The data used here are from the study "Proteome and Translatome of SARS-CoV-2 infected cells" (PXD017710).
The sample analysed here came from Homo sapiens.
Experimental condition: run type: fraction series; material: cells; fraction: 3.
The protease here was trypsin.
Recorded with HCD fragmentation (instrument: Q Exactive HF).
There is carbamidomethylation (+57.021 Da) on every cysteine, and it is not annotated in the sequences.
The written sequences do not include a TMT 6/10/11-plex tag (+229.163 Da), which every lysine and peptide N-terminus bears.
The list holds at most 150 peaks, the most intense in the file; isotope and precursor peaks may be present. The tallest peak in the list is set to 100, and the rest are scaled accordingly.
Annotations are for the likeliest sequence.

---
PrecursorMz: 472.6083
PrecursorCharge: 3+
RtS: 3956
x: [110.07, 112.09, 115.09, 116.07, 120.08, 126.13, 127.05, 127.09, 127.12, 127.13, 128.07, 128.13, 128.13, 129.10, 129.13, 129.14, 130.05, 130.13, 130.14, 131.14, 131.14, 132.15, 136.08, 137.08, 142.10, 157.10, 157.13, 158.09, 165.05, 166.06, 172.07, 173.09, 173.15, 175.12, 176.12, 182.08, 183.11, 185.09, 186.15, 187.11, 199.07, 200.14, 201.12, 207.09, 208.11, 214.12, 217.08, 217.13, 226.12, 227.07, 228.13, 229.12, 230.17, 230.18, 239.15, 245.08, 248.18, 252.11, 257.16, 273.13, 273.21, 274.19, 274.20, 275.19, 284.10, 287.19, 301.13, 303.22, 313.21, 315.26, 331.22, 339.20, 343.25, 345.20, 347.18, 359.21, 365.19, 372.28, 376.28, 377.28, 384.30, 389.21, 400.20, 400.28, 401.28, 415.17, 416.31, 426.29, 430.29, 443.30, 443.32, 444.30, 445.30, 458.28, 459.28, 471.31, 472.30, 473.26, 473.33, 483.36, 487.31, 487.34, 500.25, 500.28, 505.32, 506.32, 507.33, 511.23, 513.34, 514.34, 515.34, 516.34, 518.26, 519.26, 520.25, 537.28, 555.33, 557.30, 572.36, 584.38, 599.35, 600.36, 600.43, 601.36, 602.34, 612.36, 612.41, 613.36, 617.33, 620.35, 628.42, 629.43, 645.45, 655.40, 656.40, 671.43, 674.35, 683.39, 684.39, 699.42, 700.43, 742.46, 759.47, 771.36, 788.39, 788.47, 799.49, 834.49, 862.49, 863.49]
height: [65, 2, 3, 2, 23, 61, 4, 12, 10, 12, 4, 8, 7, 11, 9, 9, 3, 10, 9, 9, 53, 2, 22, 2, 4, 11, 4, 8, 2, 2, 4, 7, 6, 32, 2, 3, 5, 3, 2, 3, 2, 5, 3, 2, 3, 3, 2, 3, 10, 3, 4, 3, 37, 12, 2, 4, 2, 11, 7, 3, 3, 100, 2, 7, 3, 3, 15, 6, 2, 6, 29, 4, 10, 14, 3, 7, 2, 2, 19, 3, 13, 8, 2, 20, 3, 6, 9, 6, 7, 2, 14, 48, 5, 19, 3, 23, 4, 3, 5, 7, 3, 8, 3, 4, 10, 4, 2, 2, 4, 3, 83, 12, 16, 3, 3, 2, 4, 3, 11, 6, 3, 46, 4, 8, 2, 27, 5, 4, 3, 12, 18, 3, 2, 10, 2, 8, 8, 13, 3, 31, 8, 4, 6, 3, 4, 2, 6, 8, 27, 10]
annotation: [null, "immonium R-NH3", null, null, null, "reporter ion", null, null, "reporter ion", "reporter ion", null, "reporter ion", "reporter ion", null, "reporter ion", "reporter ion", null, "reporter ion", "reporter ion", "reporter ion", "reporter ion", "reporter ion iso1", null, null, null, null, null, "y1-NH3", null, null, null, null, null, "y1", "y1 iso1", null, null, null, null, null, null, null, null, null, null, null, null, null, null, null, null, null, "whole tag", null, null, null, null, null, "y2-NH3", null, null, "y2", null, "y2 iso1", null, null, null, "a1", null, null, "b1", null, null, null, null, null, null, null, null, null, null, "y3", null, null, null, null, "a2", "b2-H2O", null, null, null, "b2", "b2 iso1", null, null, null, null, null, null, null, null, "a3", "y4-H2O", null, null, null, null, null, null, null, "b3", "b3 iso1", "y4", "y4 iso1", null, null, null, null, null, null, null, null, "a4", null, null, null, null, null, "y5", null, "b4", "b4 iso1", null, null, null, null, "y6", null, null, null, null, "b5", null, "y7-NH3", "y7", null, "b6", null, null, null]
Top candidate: TIALNGVEDVR
Est. probability: 0.99
Competing matches: none
Modified residues: only the fixed ones
Calculated mass: 1414.7983 Da
Explained intensity: 46%
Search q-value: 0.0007
Source protein: Mitochondrial import inner membrane translocase subunit TIM50 (TIMM50, Q3ZCQ8)
Organism: Homo sapiens
Residues the ladder does not order: none